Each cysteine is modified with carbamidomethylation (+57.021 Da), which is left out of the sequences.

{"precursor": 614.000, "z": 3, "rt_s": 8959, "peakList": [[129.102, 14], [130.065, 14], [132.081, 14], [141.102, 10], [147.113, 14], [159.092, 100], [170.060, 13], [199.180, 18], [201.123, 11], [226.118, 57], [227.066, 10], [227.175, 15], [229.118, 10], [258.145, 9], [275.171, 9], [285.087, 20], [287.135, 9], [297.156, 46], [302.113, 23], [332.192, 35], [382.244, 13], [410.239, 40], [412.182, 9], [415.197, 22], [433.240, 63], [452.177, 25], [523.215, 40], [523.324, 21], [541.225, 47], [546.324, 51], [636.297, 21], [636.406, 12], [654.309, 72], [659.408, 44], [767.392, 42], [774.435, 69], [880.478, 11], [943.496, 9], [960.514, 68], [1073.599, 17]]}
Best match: EDPQAIIIWDILTGQK
Certainty: 99%
Chemical formula: C84H134N20O26; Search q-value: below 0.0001; Neutral mass: 1838.978 Da
What each peak is: 159.092 [immonium W], 654.309 [b6], 774.435 [y7], 960.514 [y8], 433.240 [y4], 226.118 [internal PQ], 546.324 [y5], 541.225 [b5], 297.156 [internal PQA], 659.408 [y6], 767.392 [b7], 523.215 [b5-H2O], 410.239 [internal PQAI], 332.192 [y3], 452.177 [b4-H2O], 302.113 [internal WD], 415.197 [internal IWD], 523.324 [internal PQAII], 636.297 [b6-H2O], 199.180 [internal II-CO], 1073.599 [y9], 227.175 [internal II], 147.113 [y1], 129.102 [y1-H2O], 636.406 [internal PQAIII], 201.123 [internal DI-CO], 880.478 [b8], 227.066 [b2-H2O], 229.118 [internal DI], 258.145 [y2-NH3], 287.135 [internal TGQ], 412.182 [internal DPQA], 275.171 [y2], 943.496 [y8-NH3]

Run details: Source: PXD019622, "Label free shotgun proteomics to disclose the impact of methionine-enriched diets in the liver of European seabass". Origin (species): Dicentrarchus labrax. Liver protein extracted in urea/thiourea/CHAPS, 2-D cleanup, SP3 preparation, Trypsin/LysC digestion; nanoLC on 50 cm C18 EASY-Spray column coupled to Q Exactive, positive DDA top-10 HCD; TOP3 precursor-intensity label-free quantification. Sample conditions: material: liver; time: 85 days of feeding. Protease for the digest: trypsin. Tandem mass spectra were obtained on Q Exactive.